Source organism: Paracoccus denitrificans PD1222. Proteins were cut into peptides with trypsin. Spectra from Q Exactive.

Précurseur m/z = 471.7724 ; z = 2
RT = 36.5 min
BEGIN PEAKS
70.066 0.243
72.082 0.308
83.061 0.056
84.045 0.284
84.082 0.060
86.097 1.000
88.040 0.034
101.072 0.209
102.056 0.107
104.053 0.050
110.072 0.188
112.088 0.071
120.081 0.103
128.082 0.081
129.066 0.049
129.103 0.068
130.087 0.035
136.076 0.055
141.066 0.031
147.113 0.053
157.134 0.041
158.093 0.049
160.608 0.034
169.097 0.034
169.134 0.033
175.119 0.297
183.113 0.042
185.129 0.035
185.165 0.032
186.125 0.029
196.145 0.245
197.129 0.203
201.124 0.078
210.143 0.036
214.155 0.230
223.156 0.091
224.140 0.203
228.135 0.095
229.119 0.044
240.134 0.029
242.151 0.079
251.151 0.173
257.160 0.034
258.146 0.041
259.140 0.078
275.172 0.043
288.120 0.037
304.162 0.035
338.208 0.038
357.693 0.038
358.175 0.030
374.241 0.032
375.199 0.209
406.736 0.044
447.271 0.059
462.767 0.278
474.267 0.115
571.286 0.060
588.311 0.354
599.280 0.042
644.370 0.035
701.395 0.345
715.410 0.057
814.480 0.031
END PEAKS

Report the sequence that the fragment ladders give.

The neutral mass of the precursor (m/z 471.7724, 2+) is 941.530 Da.

Take water plus a proton (19.018) as the start and read the y series from the C-terminus:
y1 175.119: +156.101 = R
y2 304.162: +129.043 = E
y3 375.199: +71.037 = A
y4 474.267: +99.068 = V
y5 588.311: +114.044 = N
y6 701.395: +113.084 = L/I
y7 814.480: +113.085 = L/I
Last y ion to whole peptide (MH+): 128.06 = Q

So the match is QLINVAER, and its mass works out to 941.529 Da. The steps do not tell L from I, so the letters chosen there are not shown by the ladders.

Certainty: 99%
Annotated peaks: 86.097 [immonium L/I], 588.311 [y5], 701.395 [y6], 72.082 [immonium V], 175.119 [y1], 84.045 [immonium E-H2O], 462.767 [parent-H2O++], 214.155 [a2], 101.072 [a1], 375.199 [y3], 224.140 [b2-H2O], 474.267 [y4], 102.056 [immonium E], 228.135 [int IN], 242.151 [b2], 112.088 [immonium R-NH3], 571.286 [y5-NH3], 158.093 [y1-NH3], 338.208 [b3-NH3], 304.162 [y2], 814.480 [y7], 358.175 [y3-NH3]